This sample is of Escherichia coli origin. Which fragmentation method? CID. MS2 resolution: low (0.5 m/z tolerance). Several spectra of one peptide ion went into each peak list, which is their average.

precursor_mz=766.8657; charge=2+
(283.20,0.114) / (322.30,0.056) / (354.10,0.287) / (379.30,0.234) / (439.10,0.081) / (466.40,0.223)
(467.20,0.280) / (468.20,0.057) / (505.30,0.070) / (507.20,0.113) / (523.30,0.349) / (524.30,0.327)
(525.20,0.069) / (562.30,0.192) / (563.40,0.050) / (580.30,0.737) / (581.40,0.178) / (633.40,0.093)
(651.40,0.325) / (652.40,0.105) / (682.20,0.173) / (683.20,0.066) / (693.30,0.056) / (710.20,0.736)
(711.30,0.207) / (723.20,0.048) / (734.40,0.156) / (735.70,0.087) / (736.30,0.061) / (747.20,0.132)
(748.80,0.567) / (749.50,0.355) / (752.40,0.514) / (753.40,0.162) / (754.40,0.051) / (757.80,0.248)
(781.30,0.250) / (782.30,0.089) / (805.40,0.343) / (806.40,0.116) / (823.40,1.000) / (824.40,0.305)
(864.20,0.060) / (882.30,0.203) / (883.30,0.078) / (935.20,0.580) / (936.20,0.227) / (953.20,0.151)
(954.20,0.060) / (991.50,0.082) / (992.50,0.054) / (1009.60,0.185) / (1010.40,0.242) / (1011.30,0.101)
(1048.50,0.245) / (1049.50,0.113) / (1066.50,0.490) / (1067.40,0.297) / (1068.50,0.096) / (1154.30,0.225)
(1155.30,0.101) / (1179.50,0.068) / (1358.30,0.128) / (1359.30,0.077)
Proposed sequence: Q[-17.0265]GNALGWATAGGSGFR (0.99)
Modifications: cyclisation to pyroglutamate on Q1
Theoretical neutral mass: 1531.7168 Da
Intensity explained: 71%
Order taken from the database: Q1-N3, F15-R16
Assignments: [(283.20, "b3+"), (322.30, "y2+"), (354.10, "b4+"), (379.30, "y3+"), (439.10, "a5+"), (466.40, "y4+"), (467.20, "b5+"), (468.20, "b5+ iso1"), (507.20, "b6-NH3+"), (523.30, "y5+"), (562.30, "y6-H2O+"), (580.30, "y6+"), (581.40, "y6+ iso1"), (633.40, "y7-H2O+"), (651.40, "y7+"), (652.40, "y7+ iso1"), (682.20, "a7+"), (693.30, "b7-NH3+"), (710.20, "b7+"), (711.30, "b7+ iso1"), (734.40, "y8-H2O+"), (752.40, "y8+"), (753.40, "y8+ iso1"), (757.80, "p-H2O++"), (781.30, "b8+"), (782.30, "b8+ iso1"), (823.40, "y9+"), (824.40, "y9+ iso1"), (864.20, "b9-H2O+"), (882.30, "b9+"), (883.30, "b9+ iso1"), (953.20, "b10+"), (954.20, "b10+ iso1"), (991.50, "y10-H2O+"), (1009.60, "y10+"), (1010.40, "b11+"), (1011.30, "b11+ iso1"), (1048.50, "y11-H2O+"), (1066.50, "y11+"), (1154.30, "b13+"), (1155.30, "b13+ iso1"), (1179.50, "y12+")]